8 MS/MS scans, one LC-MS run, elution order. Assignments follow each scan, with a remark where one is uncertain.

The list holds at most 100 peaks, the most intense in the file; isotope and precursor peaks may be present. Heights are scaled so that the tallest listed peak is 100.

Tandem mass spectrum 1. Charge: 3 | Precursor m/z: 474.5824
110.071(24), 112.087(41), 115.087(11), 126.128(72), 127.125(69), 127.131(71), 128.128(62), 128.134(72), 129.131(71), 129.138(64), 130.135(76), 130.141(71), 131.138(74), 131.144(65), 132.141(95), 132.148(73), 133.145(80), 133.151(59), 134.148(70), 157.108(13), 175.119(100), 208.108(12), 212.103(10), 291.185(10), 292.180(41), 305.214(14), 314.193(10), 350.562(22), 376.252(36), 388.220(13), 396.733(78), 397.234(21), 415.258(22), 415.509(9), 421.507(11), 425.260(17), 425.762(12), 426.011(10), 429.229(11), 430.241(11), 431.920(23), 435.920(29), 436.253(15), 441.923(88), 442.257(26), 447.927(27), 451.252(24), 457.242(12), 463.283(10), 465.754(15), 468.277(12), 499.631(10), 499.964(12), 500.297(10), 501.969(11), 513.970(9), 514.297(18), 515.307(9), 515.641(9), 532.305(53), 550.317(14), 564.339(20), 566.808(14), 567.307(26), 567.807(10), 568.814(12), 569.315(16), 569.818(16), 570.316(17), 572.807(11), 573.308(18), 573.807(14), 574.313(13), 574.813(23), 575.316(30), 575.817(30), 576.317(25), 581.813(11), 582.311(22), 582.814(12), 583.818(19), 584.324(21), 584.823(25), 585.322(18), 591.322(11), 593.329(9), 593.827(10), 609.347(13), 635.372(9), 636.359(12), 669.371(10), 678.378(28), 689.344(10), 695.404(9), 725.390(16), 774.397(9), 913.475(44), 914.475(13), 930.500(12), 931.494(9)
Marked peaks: immonium H 110.071, immonium R-NH3 112.087, tag reporter 126.128, tag reporter 127.125, tag reporter 127.131, tag reporter 128.128, tag reporter 128.134, tag reporter 129.131, tag reporter 129.138, tag reporter 130.135, tag reporter 130.141, tag reporter 131.138, tag reporter 131.144, tag reporter 132.141, tag reporter 132.148, tag reporter 133.145, tag reporter 133.151, tag reporter 134.148, y1-H2O 157.108, y1 175.119, y4^2+ 291.185, tag ion 305.214, y2-NH3 314.193, b1 376.252, y6-NH3^2+ 388.220, y6^2+ 396.733, y6^2+ isotope 397.234, precursor-H3PO4^3+ 441.923, precursor-H3PO4^3+ isotope 442.257, y3-NH3 451.252, b2 463.283, y3 468.277, b3-H3PO4 532.305, y4-NH3 564.339, y5-NH3 678.378, y5 695.404
Call: [TMTpro]-ASS[Phospho]PNLHRR [almost certain]

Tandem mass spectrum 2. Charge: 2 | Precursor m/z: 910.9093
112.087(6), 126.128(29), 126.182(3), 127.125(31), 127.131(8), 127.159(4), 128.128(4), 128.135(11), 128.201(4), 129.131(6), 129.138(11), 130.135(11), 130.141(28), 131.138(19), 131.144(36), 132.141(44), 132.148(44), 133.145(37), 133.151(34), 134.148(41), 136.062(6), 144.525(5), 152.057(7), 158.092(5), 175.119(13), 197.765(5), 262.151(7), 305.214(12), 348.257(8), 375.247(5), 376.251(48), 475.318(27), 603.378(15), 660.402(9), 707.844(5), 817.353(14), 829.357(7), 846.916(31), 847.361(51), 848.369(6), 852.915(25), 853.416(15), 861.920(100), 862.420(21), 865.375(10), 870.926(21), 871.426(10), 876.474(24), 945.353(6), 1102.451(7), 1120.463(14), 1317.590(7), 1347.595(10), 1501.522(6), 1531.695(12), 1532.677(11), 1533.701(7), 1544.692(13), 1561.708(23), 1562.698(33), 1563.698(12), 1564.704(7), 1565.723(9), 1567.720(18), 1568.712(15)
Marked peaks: immonium R-NH3 112.087, tag reporter 126.128, tag reporter 127.125, tag reporter 127.131, tag reporter 128.128, tag reporter 128.135, tag reporter 129.131, tag reporter 129.138, tag reporter 130.135, tag reporter 130.141, tag reporter 131.138, tag reporter 131.144, tag reporter 132.141, tag reporter 132.148, tag reporter 133.145, tag reporter 133.151, tag reporter 134.148, y1-NH3 158.092, y1 175.119, y2 262.151, tag ion 305.214, a1 348.257, b1 376.251, b2 475.318, b3 603.378, b4 660.402, y10-H3PO4 847.361, y10-H3PO4 isotope 848.369, precursor-H3PO4^2+ 861.920, precursor-H3PO4^2+ isotope 862.420, b6 876.474, y13-H3PO4 1120.463, y15-H3PO4 1347.595
Call: [TMTpro]-AVQGTDGGGGSNSS[Phospho]SR [less likely]; else [TMTpro]-AVQGTDGGGGS[Phospho]NSSSR [less likely]; else [TMTpro]-AVQGTDGGGGSNS[Phospho]SSR [less likely]; else [TMTpro]-AVQGTDGGGGSNSSS[Phospho]R [less likely]

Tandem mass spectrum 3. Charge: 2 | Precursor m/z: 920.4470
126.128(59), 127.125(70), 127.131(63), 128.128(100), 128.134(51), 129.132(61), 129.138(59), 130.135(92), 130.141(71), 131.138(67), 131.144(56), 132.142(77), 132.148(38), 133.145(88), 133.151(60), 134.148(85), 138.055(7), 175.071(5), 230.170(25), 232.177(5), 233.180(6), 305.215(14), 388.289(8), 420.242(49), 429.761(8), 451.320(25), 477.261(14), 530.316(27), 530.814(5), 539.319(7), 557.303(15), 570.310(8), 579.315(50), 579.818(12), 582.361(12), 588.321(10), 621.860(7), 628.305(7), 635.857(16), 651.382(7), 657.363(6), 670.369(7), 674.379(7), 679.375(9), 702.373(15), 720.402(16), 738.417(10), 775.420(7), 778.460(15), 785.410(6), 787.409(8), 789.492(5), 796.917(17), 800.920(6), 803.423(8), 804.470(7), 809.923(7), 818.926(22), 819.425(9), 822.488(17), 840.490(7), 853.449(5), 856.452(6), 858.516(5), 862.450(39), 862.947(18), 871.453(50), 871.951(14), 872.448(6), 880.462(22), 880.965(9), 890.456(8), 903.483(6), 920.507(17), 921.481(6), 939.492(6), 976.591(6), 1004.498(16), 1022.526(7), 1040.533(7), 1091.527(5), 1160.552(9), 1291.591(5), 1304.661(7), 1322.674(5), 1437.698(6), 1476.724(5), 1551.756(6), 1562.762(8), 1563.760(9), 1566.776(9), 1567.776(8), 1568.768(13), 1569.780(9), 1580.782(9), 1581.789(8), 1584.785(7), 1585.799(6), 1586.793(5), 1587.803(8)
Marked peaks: tag reporter 126.128, tag reporter 127.125, tag reporter 127.131, tag reporter 128.128, tag reporter 128.134, tag reporter 129.132, tag reporter 129.138, tag reporter 130.135, tag reporter 130.141, tag reporter 131.138, tag reporter 131.144, tag reporter 132.142, tag reporter 132.148, tag reporter 133.145, tag reporter 133.151, tag reporter 134.148, tag ion 305.215, b1 420.242, y1 451.320, b2 477.261, y2 582.361, y3-H3PO4 651.382, a4 674.379, b4 702.373, y4-H3PO4 738.417, b5-H2O 785.410, b5 803.423, precursor-H3PO4^2+ 871.453, precursor-H3PO4^2+ isotope 871.951, precursor-H3PO4^2+ 2nd isotope 872.448, b6 890.456, y6-H3PO4 939.492, b7 1004.498, y7-H3PO4 1040.533, b8 1091.527, b9-H3PO4 1160.552, b10-H3PO4 1291.591, y10-H3PO4 1322.674
Call: [TMTpro]-DGPQTSNSS[Phospho]MK[TMTpro] [almost certain]

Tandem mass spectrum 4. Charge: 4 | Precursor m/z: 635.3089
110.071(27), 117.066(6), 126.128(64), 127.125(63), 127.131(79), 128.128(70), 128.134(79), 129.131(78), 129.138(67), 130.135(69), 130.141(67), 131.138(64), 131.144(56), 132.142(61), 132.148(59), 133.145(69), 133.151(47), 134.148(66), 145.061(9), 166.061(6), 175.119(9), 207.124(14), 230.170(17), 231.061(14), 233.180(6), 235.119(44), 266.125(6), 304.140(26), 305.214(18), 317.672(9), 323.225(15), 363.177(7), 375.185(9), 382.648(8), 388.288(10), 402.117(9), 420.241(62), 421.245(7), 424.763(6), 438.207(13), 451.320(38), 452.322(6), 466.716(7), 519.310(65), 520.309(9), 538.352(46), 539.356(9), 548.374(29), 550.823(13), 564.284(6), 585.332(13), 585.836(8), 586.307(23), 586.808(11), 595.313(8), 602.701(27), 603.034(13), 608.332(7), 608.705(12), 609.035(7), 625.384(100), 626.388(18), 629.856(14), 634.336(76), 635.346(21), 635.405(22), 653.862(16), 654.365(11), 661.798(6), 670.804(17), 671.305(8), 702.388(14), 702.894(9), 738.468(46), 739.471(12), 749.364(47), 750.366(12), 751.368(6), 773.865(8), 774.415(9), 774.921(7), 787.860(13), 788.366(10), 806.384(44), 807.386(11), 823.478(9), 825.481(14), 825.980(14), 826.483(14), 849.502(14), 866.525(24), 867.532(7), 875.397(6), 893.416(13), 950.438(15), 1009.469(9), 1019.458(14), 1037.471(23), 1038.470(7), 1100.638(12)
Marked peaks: immonium H 110.071, internal GS-CO 117.066, tag reporter 126.128, tag reporter 127.125, tag reporter 127.131, tag reporter 128.128, tag reporter 128.134, tag reporter 129.131, tag reporter 129.138, tag reporter 130.135, tag reporter 130.141, tag reporter 131.138, tag reporter 131.144, tag reporter 132.142, tag reporter 132.148, tag reporter 133.145, tag reporter 133.151, tag reporter 134.148, internal GS 145.061, internal PH-CO 207.124, internal DD 231.061, internal PH 235.119, internal HQ 266.125, tag ion 305.214, internal PHQ 363.177, internal PHS[Phospho] 402.117, b1 420.241, b1 isotope 421.245, y5-H2O^2+ 424.763, y1 451.320, y1 isotope 452.322, b2 519.310, b2 isotope 520.309, y2 538.352, y2 isotope 539.356, y7^2+ 550.823, y8-H3PO4^2+ 585.332, y8-H3PO4^2+ isotope 585.836, y3 625.384, y3 isotope 626.388, y9-H3PO4^2+ 653.862, y9-H3PO4^2+ isotope 654.365, b11-H3PO4^2+ 670.804, b11-H3PO4^2+ isotope 671.305, y10-H3PO4^2+ 702.388, y10-H3PO4^2+ isotope 702.894, y4 738.468, y4 isotope 739.471, b4 749.364, b4 isotope 750.366, b4 2nd isotope 751.368, y12-H3PO4^2+ 774.415, y12-H3PO4^2+ isotope 774.921, b13-H3PO4^2+ 787.860, b13-H3PO4^2+ isotope 788.366, b5 806.384, b5 isotope 807.386, y5-NH3 849.502, y5 866.525, y5 isotope 867.532, b6 893.416, b7 950.438, a8 1009.469, b8-H2O 1019.458, b8 1037.471, b8 isotope 1038.470, y7 1100.638
Call: [TMTpro]-DVDDGSGSPHS[Phospho]PHQLSSK[TMTpro] [almost certain]

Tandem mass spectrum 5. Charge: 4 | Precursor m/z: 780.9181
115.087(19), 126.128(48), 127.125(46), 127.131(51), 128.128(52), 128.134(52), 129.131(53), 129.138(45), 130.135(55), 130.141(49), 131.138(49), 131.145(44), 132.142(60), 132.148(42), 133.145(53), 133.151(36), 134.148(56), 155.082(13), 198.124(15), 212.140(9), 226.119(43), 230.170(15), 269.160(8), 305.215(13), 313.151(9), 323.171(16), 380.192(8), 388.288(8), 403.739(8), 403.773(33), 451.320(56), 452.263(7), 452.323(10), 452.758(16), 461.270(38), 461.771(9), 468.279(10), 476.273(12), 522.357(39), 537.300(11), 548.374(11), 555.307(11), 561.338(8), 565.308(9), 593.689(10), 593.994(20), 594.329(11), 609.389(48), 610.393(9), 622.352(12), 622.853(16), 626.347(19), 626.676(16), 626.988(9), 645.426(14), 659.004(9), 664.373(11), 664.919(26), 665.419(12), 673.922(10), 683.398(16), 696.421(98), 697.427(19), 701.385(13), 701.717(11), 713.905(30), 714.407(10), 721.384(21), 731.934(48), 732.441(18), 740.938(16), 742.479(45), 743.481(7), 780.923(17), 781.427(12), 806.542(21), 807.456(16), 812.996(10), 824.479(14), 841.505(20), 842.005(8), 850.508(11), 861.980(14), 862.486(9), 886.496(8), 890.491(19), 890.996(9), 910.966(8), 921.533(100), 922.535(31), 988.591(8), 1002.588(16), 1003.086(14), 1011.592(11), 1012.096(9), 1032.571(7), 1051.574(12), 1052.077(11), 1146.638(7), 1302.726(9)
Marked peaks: tag reporter 126.128, tag reporter 127.125, tag reporter 127.131, tag reporter 128.128, tag reporter 128.134, tag reporter 129.131, tag reporter 129.138, tag reporter 130.135, tag reporter 130.141, tag reporter 131.138, tag reporter 131.145, tag reporter 132.142, tag reporter 132.148, tag reporter 133.145, tag reporter 133.151, tag reporter 134.148, internal GP 155.082, internal PQ-CO 198.124, internal PQ 226.119, tag ion 305.215, internal PQS 313.151, internal PPQ 323.171, internal QGPP 380.192, y5-H2O^2+ 403.739, b2-H3PO4^2+ 403.773, y1 451.320, y6-H2O^2+ 452.263, y1 isotope 452.323, b2^2+ 452.758, y6^2+ 461.270, y6^2+ isotope 461.771, y2 522.357, y8-NH3^2+ 565.308, y3 609.389, y3 isotope 610.393, y9^2+ 622.352, b5^2+ 622.853, b12^3+ 659.004, y4 696.421, y4 isotope 697.427, b7-H3PO4^2+ 713.905, b7-H3PO4^2+ isotope 714.407, b2-H3PO4 806.542, y5-NH3 807.456, y5 824.479, b10-H3PO4^2+ 861.980, b10-H3PO4^2+ isotope 862.486, b2-H2O 886.496, b11-H3PO4^2+ 890.491, b11-H3PO4^2+ isotope 890.996, b10^2+ 910.966, y6 921.533, y6 isotope 922.535, y7-NH3 1032.571, b14-H3PO4^2+ 1051.574, b14-H3PO4^2+ isotope 1052.077, y8 1146.638
Call: [TMTpro]-K[TMTpro]S[Phospho]PSRLS[Phospho]PAQGPPQPQSSAK[TMTpro] [almost certain]

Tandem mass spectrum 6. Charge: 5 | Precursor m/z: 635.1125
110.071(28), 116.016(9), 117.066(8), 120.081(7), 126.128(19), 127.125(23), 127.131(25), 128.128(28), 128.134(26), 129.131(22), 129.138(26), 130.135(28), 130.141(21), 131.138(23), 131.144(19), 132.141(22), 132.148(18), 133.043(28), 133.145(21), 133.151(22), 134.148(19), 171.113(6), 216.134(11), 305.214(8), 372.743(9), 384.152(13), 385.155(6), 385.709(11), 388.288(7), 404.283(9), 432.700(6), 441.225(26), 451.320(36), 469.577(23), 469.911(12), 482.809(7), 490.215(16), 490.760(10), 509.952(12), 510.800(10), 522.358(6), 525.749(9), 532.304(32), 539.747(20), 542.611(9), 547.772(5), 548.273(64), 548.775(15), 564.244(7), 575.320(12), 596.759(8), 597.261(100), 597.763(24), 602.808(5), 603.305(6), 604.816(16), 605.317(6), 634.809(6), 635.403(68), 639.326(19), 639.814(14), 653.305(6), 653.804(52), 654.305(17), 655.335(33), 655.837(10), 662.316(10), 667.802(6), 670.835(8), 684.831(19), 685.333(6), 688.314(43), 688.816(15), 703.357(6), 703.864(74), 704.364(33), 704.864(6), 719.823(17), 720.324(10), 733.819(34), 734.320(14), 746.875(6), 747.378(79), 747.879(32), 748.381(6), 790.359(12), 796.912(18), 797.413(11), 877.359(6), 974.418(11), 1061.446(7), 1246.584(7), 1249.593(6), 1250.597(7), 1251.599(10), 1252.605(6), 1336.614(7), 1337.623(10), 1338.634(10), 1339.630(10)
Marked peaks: immonium H 110.071, immonium F 120.081, tag reporter 126.128, tag reporter 127.125, tag reporter 127.131, tag reporter 128.128, tag reporter 128.134, tag reporter 129.131, tag reporter 129.138, tag reporter 130.135, tag reporter 130.141, tag reporter 131.138, tag reporter 131.144, tag reporter 132.141, tag reporter 132.148, immonium C(cam) 133.043, tag reporter 133.145, tag reporter 133.151, tag reporter 134.148, tag ion 305.214, y3^2+ 372.743, b5^2+ 432.700, b6-H3PO4^2+ 441.225, y1 451.320, y8^3+ 469.577, y8^3+ isotope 469.911, b6^2+ 490.215, b7-H3PO4^2+ 490.760, y5^2+ 510.800, b3-H3PO4 532.304, b7^2+ 539.747, b8-H3PO4^2+ 548.273, b8-H3PO4^2+ isotope 548.775, internal PHDVD 564.244, y6^2+ 575.320, b8^2+ 597.261, b8^2+ isotope 597.763, b9-H3PO4^2+ 604.816, b9-H3PO4^2+ isotope 605.317, b9^2+ 653.804, b9^2+ isotope 654.305, y7^2+ 655.335, y7^2+ isotope 655.837, b10-H3PO4^2+ 684.831, b10-H3PO4^2+ isotope 685.333, y8^2+ 703.864, y8^2+ isotope 704.364, y8^2+ 2nd isotope 704.864, b10^2+ 733.819, b10^2+ isotope 734.320, y9^2+ 747.378, y9^2+ isotope 747.879, y9^2+ 2nd isotope 748.381, b11^2+ 790.359, y10^2+ 796.912, y10^2+ isotope 797.413
Call: [TMTpro]-SAS[Phospho]PHDVDLC[Carbamidomethyl]LVSPC[Carbamidomethyl]EFEHRK[TMTpro] [more likely than not]; else [TMTpro]-S[Phospho]ASPHDVDLC[Carbamidomethyl]LVSPC[Carbamidomethyl]EFEHRK[TMTpro] [less likely]

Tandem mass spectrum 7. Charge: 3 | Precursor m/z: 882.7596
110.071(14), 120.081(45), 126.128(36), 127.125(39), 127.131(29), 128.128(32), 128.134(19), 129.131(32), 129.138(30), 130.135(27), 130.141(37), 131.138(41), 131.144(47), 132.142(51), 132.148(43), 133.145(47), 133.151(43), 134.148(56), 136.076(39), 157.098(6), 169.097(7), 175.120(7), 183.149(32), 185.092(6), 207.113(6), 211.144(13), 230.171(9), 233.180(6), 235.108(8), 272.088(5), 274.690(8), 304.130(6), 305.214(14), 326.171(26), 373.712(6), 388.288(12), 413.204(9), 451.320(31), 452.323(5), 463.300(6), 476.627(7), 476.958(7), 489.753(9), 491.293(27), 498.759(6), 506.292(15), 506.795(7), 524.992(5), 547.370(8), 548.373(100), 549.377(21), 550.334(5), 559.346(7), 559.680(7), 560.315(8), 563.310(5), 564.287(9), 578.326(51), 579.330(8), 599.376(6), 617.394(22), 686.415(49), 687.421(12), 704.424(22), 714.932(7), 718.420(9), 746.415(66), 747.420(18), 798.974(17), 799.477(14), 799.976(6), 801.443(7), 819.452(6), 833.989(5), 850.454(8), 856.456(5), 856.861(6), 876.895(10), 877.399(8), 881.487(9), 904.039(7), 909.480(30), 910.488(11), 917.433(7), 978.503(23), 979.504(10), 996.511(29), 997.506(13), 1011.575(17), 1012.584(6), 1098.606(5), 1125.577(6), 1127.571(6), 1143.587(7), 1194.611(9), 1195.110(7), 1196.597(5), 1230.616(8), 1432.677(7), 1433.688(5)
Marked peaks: immonium F 120.081, tag reporter 126.128, tag reporter 127.125, tag reporter 127.131, tag reporter 128.128, tag reporter 128.134, tag reporter 129.131, tag reporter 129.138, tag reporter 130.135, tag reporter 130.141, tag reporter 131.138, tag reporter 131.144, tag reporter 132.142, tag reporter 132.148, tag reporter 133.145, tag reporter 133.151, tag reporter 134.148, immonium Y 136.076, internal SP-CO 157.098, internal PA 169.097, internal PL-CO 183.149, internal SP 185.092, internal AY-CO 207.113, internal PL 211.144, internal AY 235.108, y2^2+ 274.690, tag ion 305.214, internal PLD 326.171, internal DSPL 413.204, y1 451.320, y1 isotope 452.323, a1 463.300, b1 491.293, y2 548.373, y2 isotope 549.377, a2 550.334, b2-H2O 560.315, y7^2+ 564.287, b2 578.326, b2 isotope 579.330, y3-H3PO4 617.394, y4-H3PO4 704.424, a4 718.420, b4 746.415, b4 isotope 747.420, y5-H3PO4 819.452, a5 881.487, b5 909.480, b5 isotope 910.488, y5 917.433, b6-H2O 978.503, b6-H2O isotope 979.504, b6 996.511, b6 isotope 997.506, b7-H2O 1125.577, y7 1127.571, b7 1143.587, y8-H2O 1196.597, b8 1230.616, b10 1432.677, b10 isotope 1433.688
Call: [TMTpro]-WSPAYSFSSDSPLDSS[Phospho]PK[TMTpro] [highly likely]; else [TMTpro]-WSPAYSFSSDSPLDS[Phospho]SPK[TMTpro] [less likely]

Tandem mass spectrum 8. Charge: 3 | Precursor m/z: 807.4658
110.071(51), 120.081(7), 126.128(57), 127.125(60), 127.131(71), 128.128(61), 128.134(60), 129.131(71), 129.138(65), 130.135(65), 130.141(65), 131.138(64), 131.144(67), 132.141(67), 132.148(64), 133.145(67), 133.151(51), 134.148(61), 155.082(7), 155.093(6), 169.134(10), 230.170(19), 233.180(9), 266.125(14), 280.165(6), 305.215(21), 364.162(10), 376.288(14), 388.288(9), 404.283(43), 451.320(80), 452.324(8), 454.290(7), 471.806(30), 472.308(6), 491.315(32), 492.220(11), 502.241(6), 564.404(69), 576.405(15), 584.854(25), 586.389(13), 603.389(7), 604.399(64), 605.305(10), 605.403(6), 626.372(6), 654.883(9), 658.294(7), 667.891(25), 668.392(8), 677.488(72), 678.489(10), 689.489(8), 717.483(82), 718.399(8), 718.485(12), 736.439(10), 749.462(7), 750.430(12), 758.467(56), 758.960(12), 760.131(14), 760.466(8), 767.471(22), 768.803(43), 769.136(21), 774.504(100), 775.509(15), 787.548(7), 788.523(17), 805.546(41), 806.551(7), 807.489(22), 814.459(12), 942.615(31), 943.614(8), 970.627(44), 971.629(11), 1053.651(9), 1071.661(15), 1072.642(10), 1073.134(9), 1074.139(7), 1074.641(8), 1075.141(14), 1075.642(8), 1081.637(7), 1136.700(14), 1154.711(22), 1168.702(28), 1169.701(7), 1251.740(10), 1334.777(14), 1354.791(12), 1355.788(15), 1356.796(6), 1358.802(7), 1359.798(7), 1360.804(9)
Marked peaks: immonium H 110.071, tag reporter 126.128, tag reporter 127.125, tag reporter 127.131, tag reporter 128.128, tag reporter 128.134, tag reporter 129.131, tag reporter 129.138, tag reporter 130.135, tag reporter 130.141, tag reporter 131.138, tag reporter 131.144, tag reporter 132.141, tag reporter 132.148, tag reporter 133.145, tag reporter 133.151, tag reporter 134.148, internal GP 155.082, internal HQ 266.125, tag ion 305.215, internal PEH 364.162, a1 376.288, b1 404.283, y1 451.320, y1 isotope 452.324, y5^2+ 471.806, y5^2+ isotope 472.308, b2 491.315, internal PEHQ 492.220, y2 564.404, a3 576.405, y7^2+ 584.854, b3-H2O 586.389, b3 604.399, internal PEHQL 605.305, b3 isotope 605.403, y8-H3PO4^2+ 626.372, y3 677.488, y3 isotope 678.489, a4 689.489, b4 717.483, b4 isotope 718.485, b5 774.504, b5 isotope 775.509, y4-NH3 788.523, y4 805.546, y4 isotope 806.551, b7 970.627, b7 isotope 971.629, b9-H3PO4 1154.711, y7 1168.702, y7 isotope 1169.701
Call: [TMTpro]-VSLLGPVTT[Phospho]PEHQLLK[TMTpro] [almost certain]

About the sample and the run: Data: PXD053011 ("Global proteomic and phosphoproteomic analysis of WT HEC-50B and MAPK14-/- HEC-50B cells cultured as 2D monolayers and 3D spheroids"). The sample originates from Homo sapiens. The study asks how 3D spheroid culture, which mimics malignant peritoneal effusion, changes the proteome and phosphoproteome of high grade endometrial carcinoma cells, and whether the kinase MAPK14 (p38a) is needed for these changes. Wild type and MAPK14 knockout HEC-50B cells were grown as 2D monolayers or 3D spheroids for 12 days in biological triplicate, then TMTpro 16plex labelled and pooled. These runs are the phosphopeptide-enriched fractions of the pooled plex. The sample: strain: HEC-50B; material: cells; time: 12 days culture; extract: phosphopeptides (Fe-NTA enrichment); mixed conditions: wild type and MAPK14 knockout, 2D monolayer and 3D spheroid; fraction: 4. Cleavage enzyme: trypsin. The instrument in this experiment was Orbitrap Exploris 480; ions were fragmented by HCD.